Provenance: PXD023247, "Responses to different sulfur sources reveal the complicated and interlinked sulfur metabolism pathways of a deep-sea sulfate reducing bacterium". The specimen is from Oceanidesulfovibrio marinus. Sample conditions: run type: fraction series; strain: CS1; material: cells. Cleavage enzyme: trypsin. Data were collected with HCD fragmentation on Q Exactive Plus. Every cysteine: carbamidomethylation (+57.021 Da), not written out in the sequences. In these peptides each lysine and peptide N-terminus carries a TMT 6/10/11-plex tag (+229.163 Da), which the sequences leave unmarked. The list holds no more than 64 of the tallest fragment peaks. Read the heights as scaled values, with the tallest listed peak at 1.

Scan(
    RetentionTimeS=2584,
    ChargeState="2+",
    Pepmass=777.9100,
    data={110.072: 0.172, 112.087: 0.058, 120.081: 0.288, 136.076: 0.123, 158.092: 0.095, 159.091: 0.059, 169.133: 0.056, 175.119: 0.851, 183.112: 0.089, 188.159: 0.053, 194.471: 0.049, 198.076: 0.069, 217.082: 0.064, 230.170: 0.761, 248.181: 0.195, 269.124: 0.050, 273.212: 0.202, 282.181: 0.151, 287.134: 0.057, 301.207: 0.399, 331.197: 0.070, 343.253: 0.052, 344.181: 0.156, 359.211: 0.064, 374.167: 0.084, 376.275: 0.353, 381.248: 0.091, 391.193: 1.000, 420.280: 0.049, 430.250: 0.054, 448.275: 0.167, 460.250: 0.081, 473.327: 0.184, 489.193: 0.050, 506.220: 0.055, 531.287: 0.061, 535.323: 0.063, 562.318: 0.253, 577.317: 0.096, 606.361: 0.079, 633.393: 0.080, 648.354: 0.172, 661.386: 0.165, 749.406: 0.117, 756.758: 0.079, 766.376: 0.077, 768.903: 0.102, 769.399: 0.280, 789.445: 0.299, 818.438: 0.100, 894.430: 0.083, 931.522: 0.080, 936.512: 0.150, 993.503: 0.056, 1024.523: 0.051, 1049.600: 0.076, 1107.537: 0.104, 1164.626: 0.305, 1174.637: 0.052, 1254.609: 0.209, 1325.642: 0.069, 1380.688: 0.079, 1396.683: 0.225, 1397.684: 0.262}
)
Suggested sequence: AFNVQFLDSQ(deam)R (prob. 99%)
Mods: deamidation on Q10 | Chemical formula: C67[13C]4H108N17[15N]O21 | Calculated monoisotopic mass: 1553.8041 Da | Intensity explained: 64% | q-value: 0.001 | Source protein: Single-stranded DNA-binding protein (DQK91_13305, A0A6P1ZJ08) | Species: Oceanidesulfovibrio marinus | Precursor neutral mass: 1553.805 Da
Peak labels: immonium R-NH3 at 112.087, immonium F at 120.081, y1-NH3 at 158.092, y1 at 175.119, internal SQ(deam) at 217.082, cleaved tag at 230.170, a1 at 273.212, y2-NH3 at 287.134, b1 at 301.207, y3-NH3 at 374.167, y3 at 391.193, a2 at 420.280, b2 at 448.275, y4-NH3 at 489.193, y4 at 506.220, b3 at 562.318, a4 at 633.393, b4 at 661.386, y6 at 766.376, precursor-H2O++ at 768.903, precursor-NH3++ at 769.399, b5 at 789.445, y7 at 894.430, b6 at 936.512, y8 at 993.503, b7 at 1049.600, y9 at 1107.537, b8 at 1164.626, y10 at 1254.609, b10 at 1380.688